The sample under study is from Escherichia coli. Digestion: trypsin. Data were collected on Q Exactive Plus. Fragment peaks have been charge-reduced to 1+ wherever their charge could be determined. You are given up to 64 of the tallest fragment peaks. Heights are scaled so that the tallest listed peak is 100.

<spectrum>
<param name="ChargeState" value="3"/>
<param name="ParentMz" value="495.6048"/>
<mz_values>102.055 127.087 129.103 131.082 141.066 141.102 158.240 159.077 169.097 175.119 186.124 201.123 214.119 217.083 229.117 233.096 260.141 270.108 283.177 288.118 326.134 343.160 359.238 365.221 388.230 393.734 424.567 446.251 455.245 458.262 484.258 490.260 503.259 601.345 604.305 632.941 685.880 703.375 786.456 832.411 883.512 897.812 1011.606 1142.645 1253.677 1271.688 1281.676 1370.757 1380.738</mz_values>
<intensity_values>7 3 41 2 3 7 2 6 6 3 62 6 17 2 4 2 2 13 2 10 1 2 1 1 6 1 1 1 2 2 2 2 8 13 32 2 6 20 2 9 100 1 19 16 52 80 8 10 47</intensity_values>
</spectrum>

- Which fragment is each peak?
  175.12 (y1 +R), 359.24 (y3 +LA), 601.35 (y6 +GGQ), 365.22 (y7++ +K), 786.46 (y8 +G), 393.73 (y8++), 883.51 (y9 +P), 1011.61 (y10 +K), 1142.65 (y11 +M), 1271.69 (y12 +E), 424.57 (y12+++), 1370.76 (y13 +V), 685.88 (y13++), 214.12 (b2 +NV), 343.16 (b3 +E), 1253.68 (y12-H2O), 326.13 (b3-NH3), 186.12 (a2), 201.12 (internal VE-CO), 229.12 (internal VE), 260.14 (internal MK), 283.18 (internal KPG), 102.06 (Imm-E)

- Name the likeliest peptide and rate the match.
  NVEMKPGKGGQLAR (prob. 99%)